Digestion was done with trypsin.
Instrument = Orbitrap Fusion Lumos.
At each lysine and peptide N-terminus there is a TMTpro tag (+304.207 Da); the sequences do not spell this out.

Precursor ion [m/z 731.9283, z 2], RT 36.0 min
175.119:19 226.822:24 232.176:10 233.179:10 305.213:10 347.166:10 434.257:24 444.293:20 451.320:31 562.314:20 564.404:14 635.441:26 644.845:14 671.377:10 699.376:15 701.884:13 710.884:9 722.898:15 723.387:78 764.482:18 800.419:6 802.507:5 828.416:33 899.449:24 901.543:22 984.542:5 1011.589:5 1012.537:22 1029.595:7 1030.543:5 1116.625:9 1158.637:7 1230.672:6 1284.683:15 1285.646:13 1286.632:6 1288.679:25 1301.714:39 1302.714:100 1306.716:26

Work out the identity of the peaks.
* 305.213 = intact tag
* 434.257 = b1
* 451.320 = y1
* 562.314 = b2
* 564.404 = y2
* 635.441 = y3
* 671.377 = a3
* 699.376 = b3
* 764.482 = y4
* 800.419 = a4
* 828.416 = b4
* 899.449 = b5
* 901.543 = y5
* 984.542 = a6
* 1011.589 = y6-H2O
* 1012.537 = b6
* 1029.595 = y6

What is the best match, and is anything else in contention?
1) EQHEALK | 0.99

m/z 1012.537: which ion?
That peak, m/z 1012.537, is b6: the first 6 residues (EQHEAL), charge 1+.

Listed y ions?
y1, y2, y3, y4, y5 and y6.

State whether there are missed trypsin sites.
No missed sites.